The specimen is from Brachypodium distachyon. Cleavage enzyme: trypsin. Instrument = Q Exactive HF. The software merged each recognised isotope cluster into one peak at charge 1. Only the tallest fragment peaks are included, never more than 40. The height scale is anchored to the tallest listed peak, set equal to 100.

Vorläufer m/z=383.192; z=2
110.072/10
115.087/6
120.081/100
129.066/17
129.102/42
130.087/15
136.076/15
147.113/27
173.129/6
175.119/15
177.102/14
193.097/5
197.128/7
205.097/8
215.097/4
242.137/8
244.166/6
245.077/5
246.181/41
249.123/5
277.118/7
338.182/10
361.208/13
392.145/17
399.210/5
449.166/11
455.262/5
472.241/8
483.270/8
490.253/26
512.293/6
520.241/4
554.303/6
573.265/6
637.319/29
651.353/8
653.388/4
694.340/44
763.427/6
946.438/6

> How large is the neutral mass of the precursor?
M = (m/z − 1.00728) × 2 = 764.369 Da.

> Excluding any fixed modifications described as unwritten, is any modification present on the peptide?
No modifications to list.

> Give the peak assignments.
147.113	y1
246.181	y2
361.208	y3
490.253	y4
637.319	y5
694.340	y6
129.066	b2
129.102	y1-H2O
130.087	y1-NH3
472.241	y4-H2O
177.102	int(GF-CO)
205.097	int(GF)
245.077	int(ED)
249.123	int(FE-CO)
277.118	int(FE)
392.145	int(FED)
449.166	int(GFED)
120.081	imm(F)

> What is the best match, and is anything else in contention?
1. AGFEDVK 0.99

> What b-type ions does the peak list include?
b2.

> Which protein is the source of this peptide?
MPBQ/MBSQ family SAM-binding methyltransferase profile domain-containing protein (LOC100837610, I1IGE7), residues 257 to 263.

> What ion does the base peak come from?
The ion imm(F) gives the peak at m/z 120.081; it corresponds to the immonium ion of phenylalanine.